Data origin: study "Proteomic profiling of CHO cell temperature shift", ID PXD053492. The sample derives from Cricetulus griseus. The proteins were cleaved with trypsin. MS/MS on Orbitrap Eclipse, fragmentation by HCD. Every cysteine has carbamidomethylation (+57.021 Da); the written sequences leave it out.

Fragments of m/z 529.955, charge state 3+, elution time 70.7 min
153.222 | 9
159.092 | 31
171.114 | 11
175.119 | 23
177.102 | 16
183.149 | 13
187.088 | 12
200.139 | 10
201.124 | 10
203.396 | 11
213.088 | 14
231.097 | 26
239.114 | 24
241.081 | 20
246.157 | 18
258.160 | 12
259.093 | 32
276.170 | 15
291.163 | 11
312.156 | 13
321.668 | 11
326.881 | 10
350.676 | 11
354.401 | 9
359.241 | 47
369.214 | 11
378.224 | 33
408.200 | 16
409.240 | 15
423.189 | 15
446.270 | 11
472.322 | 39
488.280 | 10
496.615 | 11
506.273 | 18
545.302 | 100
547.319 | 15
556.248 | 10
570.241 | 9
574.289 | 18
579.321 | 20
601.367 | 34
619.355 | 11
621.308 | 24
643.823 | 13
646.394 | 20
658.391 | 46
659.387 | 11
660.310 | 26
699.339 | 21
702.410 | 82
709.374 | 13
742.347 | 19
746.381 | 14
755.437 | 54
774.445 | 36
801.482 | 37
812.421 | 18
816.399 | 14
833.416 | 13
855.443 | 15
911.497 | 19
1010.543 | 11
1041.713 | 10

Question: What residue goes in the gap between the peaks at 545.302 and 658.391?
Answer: The match is leucine or isoleucine (L/I): gap 113.089, residue mass 113.084.

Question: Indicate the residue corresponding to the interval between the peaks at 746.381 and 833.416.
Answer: The interval measures 87.035 and matches serine (S), residue mass 87.032.

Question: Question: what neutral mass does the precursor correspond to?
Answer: The m/z less the proton mass (1.00728), all multiplied by 3, is 1586.843 Da.

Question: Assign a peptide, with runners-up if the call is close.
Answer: FKNLENSPLGEALR (prob. 0.99)

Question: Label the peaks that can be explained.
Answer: y1 = 175.119, b2-H2O = 258.160, b2 = 276.170, y3 = 359.241, y7-H2O(2+) = 369.214, y7(2+) = 378.224, b7-H2O(2+) = 408.200, y4 = 488.280, y5 = 545.302, y6 = 658.391, b6 = 746.381, y7 = 755.437, b7-NH3 = 816.399, b7 = 833.416

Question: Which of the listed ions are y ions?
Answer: y1, y3, y4, y5, y6 and y7.

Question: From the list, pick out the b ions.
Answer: b2, b6 and b7.